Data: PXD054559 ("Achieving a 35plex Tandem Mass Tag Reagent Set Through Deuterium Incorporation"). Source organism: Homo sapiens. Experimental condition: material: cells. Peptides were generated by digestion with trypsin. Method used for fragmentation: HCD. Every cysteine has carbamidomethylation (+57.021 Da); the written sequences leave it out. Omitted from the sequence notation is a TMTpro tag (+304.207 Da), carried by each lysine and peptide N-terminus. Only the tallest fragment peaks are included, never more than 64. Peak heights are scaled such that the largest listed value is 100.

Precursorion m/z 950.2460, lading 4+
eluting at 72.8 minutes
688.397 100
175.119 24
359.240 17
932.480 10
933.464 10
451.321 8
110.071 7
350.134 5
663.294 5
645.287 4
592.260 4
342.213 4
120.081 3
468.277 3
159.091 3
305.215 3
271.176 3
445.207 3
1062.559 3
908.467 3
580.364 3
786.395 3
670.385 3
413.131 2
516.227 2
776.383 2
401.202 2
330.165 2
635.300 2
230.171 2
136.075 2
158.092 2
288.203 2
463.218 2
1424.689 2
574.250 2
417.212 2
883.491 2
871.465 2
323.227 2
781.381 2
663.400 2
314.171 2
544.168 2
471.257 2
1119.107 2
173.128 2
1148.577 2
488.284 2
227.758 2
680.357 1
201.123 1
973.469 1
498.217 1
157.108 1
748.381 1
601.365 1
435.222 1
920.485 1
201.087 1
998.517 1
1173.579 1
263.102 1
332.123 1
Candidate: ASLSPDASDFEHITAETPSRPLSSTSNPFK 60%
Assignments: 110.071 = Imm-H, 120.081 = Imm-F, 305.215 = cleaved tag, 451.321 = y1, 663.400 = b4, 781.381 = b12^2+, 1062.559 = y17^2+, 1119.107 = y18^2+, 1148.577 = b9, 1424.689 = b11